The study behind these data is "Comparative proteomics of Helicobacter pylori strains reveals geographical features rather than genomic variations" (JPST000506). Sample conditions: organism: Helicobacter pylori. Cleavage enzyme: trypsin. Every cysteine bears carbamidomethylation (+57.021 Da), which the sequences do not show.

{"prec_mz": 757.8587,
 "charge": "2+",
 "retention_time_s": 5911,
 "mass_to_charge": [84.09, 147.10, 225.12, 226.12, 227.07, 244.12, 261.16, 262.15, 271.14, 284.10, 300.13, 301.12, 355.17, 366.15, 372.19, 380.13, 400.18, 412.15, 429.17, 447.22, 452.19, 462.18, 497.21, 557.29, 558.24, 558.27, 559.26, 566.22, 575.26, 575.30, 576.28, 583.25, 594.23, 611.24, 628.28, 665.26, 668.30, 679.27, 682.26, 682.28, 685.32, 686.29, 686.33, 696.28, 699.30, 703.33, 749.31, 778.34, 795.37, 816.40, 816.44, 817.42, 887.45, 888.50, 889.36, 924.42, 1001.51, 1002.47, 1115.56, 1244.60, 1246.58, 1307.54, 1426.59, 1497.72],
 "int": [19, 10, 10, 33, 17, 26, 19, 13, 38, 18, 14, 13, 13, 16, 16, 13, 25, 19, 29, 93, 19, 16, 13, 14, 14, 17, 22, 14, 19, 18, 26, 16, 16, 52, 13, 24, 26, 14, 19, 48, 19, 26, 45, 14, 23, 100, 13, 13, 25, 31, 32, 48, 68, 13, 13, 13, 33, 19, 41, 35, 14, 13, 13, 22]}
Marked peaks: 261.16 y2, 447.22 y4, 703.33 y6, 887.45 y8, 1001.51 y9, 1115.56 y10, 558.27 y10++, 1244.60 y11, 271.14 b3, 400.18 b4, 628.28 b6, 699.30 b7, 372.19 y3-H2O, 685.32 y6-H2O, 497.21 b5-NH3, 611.24 b6-NH3, 682.28 b7-NH3, 795.37 b8-NH3, 300.13 int. NNA
Proposed sequence: VGNENNAIQQGENK (0.99)
Elemental formula: C60H99N21O25
Bond coverage: 8 of 13
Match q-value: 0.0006
Protein: Plasmid stabilization protein (HGK51_04210, A0ABD7CD56)
Position in protein: 468-481
Organism: Helicobacter pylori
Precursor neutral mass: 1513.703 Da
Stretches of unproven order: V1-N3, G11-E12, N13-K14